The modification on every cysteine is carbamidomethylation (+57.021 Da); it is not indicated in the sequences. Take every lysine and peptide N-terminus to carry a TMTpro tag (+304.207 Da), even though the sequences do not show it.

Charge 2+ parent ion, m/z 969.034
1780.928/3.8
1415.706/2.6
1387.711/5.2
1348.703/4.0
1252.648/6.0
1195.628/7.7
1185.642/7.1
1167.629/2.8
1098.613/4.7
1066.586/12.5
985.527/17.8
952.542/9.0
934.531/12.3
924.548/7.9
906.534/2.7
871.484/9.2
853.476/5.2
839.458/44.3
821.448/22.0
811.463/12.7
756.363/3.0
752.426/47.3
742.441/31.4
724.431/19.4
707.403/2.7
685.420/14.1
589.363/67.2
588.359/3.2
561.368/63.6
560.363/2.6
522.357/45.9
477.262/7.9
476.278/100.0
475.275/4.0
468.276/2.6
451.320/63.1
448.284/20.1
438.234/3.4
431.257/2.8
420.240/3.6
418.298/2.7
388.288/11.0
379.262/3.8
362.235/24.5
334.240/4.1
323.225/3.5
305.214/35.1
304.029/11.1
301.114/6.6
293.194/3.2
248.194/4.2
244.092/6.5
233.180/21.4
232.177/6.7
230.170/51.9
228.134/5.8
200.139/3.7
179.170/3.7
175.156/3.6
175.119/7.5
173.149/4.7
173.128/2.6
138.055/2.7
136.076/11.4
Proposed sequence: GNIYSINEGYAK
Posterior probability: 99%
Mods: only the fixed ones
Theoretical neutral mass: 1936.0551 Da
Matched intensity: 80%
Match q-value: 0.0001
Protein: Fructose-1,6-bisphosphatase 1 (Fbp1, P19112)
Position in protein: 207-218
Stretches of unproven order: none
Peak labels:
1780.928/3.8 (n/a)
1415.706/2.6 (b10)
1387.711/5.2 (a10)
1348.703/4.0 (y9)
1252.648/6.0 (b9)
1195.628/7.7 (b8)
1185.642/7.1 (y8)
1167.629/2.8 (y8-H2O)
1098.613/4.7 (y7)
1066.586/12.5 (b7)
985.527/17.8 (y6)
952.542/9.0 (b6)
934.531/12.3 (b6-H2O)
924.548/7.9 (a6)
906.534/2.7 (n/a)
871.484/9.2 (y5)
853.476/5.2 (y5-H2O)
839.458/44.3 (b5)
821.448/22.0 (b5-H2O)
811.463/12.7 (a5)
756.363/3.0 (n/a)
752.426/47.3 (b4)
742.441/31.4 (y4)
724.431/19.4 (y4-H2O)
707.403/2.7 (n/a)
685.420/14.1 (y3)
589.363/67.2 (b3)
588.359/3.2 (n/a)
561.368/63.6 (a3)
560.363/2.6 (n/a)
522.357/45.9 (y2)
477.262/7.9 (n/a)
476.278/100.0 (b2)
475.275/4.0 (n/a)
468.276/2.6 (n/a)
451.320/63.1 (y1)
448.284/20.1 (a2)
438.234/3.4 (n/a)
431.257/2.8 (n/a)
420.240/3.6 (n/a)
418.298/2.7 (n/a)
388.288/11.0 (n/a)
379.262/3.8 (n/a)
362.235/24.5 (b1)
334.240/4.1 (a1)
323.225/3.5 (n/a)
305.214/35.1 (tag ion)
304.029/11.1 (n/a)
301.114/6.6 (int NEG)
293.194/3.2 (n/a)
248.194/4.2 (n/a)
244.092/6.5 (int NE)
233.180/21.4 (n/a)
232.177/6.7 (n/a)
230.170/51.9 (n/a)
228.134/5.8 (int NI)
200.139/3.7 (int NI-CO)
179.170/3.7 (n/a)
175.156/3.6 (n/a)
175.119/7.5 (n/a)
173.149/4.7 (n/a)
173.128/2.6 (n/a)
138.055/2.7 (n/a)
136.076/11.4 (imm. Y)

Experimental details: Sampled organism(s): Rattus norvegicus. The sample: strain: Wistar (RjHan:WI), male; material: liver; fraction: 2. Digestion: trypsin. The measurements used Q Exactive HF as the mass spectrometer and HCD for fragmentation.